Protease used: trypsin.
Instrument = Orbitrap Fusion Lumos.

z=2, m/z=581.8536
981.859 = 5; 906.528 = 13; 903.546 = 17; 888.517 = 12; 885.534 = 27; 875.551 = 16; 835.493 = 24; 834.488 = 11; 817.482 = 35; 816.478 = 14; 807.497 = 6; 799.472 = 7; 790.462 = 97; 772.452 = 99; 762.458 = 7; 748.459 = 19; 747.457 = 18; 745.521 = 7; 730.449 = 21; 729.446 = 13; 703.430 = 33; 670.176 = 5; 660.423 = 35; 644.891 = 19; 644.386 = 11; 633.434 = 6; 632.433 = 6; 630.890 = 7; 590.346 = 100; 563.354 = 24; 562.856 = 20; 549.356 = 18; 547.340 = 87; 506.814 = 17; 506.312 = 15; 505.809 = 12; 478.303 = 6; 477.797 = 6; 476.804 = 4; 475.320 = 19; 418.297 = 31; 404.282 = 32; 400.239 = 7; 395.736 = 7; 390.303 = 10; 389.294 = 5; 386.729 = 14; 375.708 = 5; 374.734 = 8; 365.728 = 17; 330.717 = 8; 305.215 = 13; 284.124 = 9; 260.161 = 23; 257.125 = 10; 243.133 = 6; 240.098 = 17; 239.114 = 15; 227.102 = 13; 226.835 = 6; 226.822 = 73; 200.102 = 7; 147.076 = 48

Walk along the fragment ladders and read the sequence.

Precursor m/z = 581.8536, charge = 2+, neutral mass = 1161.693 Da.

Reading from the N-terminal end, the b series starts at a proton (1.007):
b1 404.282: +403.275 = V with the terminal +304.21
b2 475.320: +71.038 = A
b3 590.346: +115.026 = D
b4 703.430: +113.084 = L/I
b5 790.462: +87.032 = S
b6 903.546: +113.084 = L/I
From the final b ion to the whole peptide (MH+ minus water): 241.14 = a gap that fits L/I + Q (order open)

Putting the steps together: (+304.21)-VADLSL(241.14 Da). This is not a full sequence. Read L as L or I.

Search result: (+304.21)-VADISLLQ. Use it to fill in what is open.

- LQ: calculated 241.143, observed 241.14
Calculated mass 1161.693 Da; observed 1161.693 Da.

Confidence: 99%
Peak identities: 147.08 = y1 | 260.16 = y2 | 404.28 = b1 | 475.32 = b2 | 590.35 = b3 | 703.43 = b4 | 790.46 = b5 | 903.55 = b6 | 243.13 = y2-NH3 | 772.45 = b5-H2O | 885.53 = b6-H2O | 875.55 = a6 | 305.22 = cleaved tag